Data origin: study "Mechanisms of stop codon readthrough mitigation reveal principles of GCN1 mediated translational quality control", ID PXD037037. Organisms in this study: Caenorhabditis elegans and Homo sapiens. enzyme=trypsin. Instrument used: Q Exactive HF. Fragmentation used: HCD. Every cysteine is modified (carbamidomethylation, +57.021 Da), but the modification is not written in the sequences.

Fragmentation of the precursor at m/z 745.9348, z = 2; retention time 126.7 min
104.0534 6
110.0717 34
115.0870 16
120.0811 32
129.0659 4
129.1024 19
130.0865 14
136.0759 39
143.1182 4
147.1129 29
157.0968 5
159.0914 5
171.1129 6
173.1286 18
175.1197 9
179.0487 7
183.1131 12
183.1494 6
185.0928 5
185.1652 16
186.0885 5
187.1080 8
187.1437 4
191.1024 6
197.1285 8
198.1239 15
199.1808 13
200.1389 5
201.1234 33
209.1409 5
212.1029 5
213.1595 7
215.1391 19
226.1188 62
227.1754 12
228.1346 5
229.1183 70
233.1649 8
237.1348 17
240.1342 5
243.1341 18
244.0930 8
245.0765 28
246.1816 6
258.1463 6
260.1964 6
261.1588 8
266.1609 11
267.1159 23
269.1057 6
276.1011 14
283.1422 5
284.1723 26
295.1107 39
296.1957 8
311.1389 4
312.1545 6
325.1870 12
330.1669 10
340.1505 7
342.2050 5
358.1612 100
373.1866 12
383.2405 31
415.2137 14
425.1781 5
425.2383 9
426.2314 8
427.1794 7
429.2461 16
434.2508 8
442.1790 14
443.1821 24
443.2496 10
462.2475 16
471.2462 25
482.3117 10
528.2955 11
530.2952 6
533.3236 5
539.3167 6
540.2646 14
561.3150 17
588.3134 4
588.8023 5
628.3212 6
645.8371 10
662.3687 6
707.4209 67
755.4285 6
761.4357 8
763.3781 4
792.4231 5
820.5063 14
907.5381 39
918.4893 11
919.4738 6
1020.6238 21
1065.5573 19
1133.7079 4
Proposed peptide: LDELLSLPQVHVK
Chance of being right: 99%
Next best: none close
Mods: none | Calculated monoisotopic mass: 1489.8504 Da | Precursor mass error: +3.1 ppm | Bond coverage: 10 of 12 | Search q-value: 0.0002 | Observed mass: 1489.855 Da
Ion assignments:
ion	m/z
b3	358.16
b2	229.12
y6	707.42
y8	907.54
immonium H	110.07
a2	201.12
y3	383.24
y1	147.11
b4	471.25
y9	1020.62
y1-H2O	129.10
int. PQVHV	561.32
int. PQVH	462.25
y1-NH3	130.09
y7	820.51
int. PQV	325.19
y4	482.31
a3	330.17
a4	443.25
b3-H2O	340.15
y2	246.18
y10	1133.71